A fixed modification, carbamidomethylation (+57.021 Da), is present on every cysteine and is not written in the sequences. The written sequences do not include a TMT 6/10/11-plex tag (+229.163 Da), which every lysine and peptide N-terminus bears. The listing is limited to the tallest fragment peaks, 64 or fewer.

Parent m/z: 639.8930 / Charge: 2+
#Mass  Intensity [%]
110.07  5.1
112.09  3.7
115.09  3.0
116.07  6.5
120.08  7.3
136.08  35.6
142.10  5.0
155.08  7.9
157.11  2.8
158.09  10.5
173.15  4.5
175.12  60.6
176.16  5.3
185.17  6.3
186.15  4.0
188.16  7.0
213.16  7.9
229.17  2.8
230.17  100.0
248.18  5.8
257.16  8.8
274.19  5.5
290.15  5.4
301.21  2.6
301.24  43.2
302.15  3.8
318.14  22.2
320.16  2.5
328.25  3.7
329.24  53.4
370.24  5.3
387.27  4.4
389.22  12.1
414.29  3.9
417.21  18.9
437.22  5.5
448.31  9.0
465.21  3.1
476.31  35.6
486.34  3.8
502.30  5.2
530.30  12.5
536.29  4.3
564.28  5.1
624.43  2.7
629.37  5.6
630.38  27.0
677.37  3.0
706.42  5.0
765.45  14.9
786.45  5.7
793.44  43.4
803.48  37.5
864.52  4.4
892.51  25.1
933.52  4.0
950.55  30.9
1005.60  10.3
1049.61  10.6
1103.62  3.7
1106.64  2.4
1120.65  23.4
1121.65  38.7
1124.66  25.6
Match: VFPGYVLVR
Confidence in the match: very high
Modifications: only the fixed ones
Calculated monoisotopic mass: 1277.7699 Da
Share of listed intensity explained: 77%
Backbone bonds with an ion: 8 of 8
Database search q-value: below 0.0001
Matched peaks:
- imm R-NH3, 112.09
- imm F, 120.08
- imm Y, 136.08
- internal-PG, 155.08
- y1-H2O, 157.11
- y1-NH3, 158.09
- y1, 175.12
- internal-VL-CO, 185.17
- internal-VL, 213.16
- whole tag, 230.17
- y2-NH3, 257.16
- y2, 274.19
- a1, 301.24
- internal-FPG, 302.15
- internal-PGY, 318.14
- internal-GYV, 320.16
- b1, 329.24
- y3-NH3, 370.24
- y3, 387.27
- internal-PGYV, 417.21
- a2, 448.31
- internal-FPGY, 465.21
- b2, 476.31
- y4, 486.34
- internal-PGYVL, 530.30
- internal-PGYVLV, 629.37
- b4, 630.38
- y6, 706.42
- a5, 765.45
- y7-NH3, 786.45
- b5, 793.44
- y7, 803.48
- a6, 864.52
- b6, 892.51
- y8-NH3, 933.52
- y8, 950.55
- b7, 1005.60

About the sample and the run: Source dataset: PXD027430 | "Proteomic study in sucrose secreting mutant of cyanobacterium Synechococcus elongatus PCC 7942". The sample was sourced from Synechococcus elongatus PCC 7942 = FACHB-805. Proteomic analysis of a Synechococcus elongatus PCC 7942 strain engineered for inducible sucrose secretion, to see how sucrose export changes the proteome. Samples were TMT-labelled and pooled, so the single run holds several conditions mixed together. The sample: strain: PCC 7942. Protein digestion was performed with trypsin. Spectrometer: Q Exactive HF.